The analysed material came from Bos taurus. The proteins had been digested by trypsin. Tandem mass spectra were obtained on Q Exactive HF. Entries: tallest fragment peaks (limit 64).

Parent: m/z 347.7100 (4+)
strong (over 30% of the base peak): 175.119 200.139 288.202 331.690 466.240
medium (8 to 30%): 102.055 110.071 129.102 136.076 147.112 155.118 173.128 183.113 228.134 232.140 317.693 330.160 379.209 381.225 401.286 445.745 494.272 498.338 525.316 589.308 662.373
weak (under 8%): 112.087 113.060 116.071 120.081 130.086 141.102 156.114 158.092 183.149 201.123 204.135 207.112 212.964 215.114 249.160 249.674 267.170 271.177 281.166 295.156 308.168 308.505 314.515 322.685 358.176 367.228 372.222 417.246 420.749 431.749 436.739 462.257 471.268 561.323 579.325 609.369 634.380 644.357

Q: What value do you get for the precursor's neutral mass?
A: The m/z less the proton mass (1.00728), all multiplied by 4, is 1386.811 Da.

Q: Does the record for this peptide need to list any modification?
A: No, none.

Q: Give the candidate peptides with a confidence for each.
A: {"TVRPAHVEPLLR": "very high"}

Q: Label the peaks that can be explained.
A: Imm-E 102.06, Imm-H 110.07, Imm-R-NH3 112.09, y1-NH3+ 158.09, a2+ 173.13, y1+ 175.12, b2-H2O+ 183.11, b2+ 201.12, y4++ 249.67, y2-NH3+ 271.18, y2+ 288.20, b6-H2O++ 322.69, b6++ 331.69, b7-H2O++ 372.22, b7++ 381.23, y3+ 401.29, b8-H2O++ 436.74, b8++ 445.75, int RPAH 462.26, b9++ 494.27, y4+ 498.34, b5+ 525.32, y5-H2O+ 609.37, a6+ 634.38, b6-H2O+ 644.36, b6+ 662.37

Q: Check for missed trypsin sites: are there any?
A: Missed sites: 0.

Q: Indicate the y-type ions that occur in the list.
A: y1, y2, y3 and y4.

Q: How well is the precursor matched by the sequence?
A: m/z (calc) = 347.7097; error = +1.0 ppm.